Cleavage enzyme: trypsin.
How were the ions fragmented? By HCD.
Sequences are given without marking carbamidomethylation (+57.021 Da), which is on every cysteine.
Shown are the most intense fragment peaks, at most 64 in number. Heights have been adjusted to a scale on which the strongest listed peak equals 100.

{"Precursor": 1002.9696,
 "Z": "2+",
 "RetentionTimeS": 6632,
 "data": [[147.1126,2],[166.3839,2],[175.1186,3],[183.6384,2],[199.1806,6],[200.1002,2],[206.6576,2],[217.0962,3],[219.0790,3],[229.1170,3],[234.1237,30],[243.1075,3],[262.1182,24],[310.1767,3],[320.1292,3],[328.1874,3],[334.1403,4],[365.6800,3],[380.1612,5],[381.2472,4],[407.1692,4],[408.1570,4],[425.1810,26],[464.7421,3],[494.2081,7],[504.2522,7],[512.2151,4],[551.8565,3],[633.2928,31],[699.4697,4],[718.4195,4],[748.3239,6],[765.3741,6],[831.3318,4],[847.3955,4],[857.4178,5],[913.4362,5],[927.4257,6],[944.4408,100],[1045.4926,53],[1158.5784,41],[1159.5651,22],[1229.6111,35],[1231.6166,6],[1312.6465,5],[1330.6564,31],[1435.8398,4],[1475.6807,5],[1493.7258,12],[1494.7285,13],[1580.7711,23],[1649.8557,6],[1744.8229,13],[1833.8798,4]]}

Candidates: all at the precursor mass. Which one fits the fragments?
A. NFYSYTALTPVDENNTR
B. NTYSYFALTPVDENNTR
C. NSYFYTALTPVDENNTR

A
How many b and y ions match? 15 for A, 9 for B and 12 for C.

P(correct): 99%
Fragment matches: 175.1186 = y1, 234.1237 = a2, 262.1182 = b2, 407.1692 = b3-18, 408.1570 = b3-17, 425.1810 = b3, 494.2081 = b4-18, 504.2522 = y4, 512.2151 = b4, 633.2928 = y5, 748.3239 = y6, 847.3955 = y7, 927.4257 = y8-17, 944.4408 = y8, 1045.4926 = y9, 1158.5784 = y10, 1229.6111 = y11, 1312.6465 = y12-18, 1330.6564 = y12, 1493.7258 = y13, 1494.7285 = y13 isotope, 1580.7711 = y14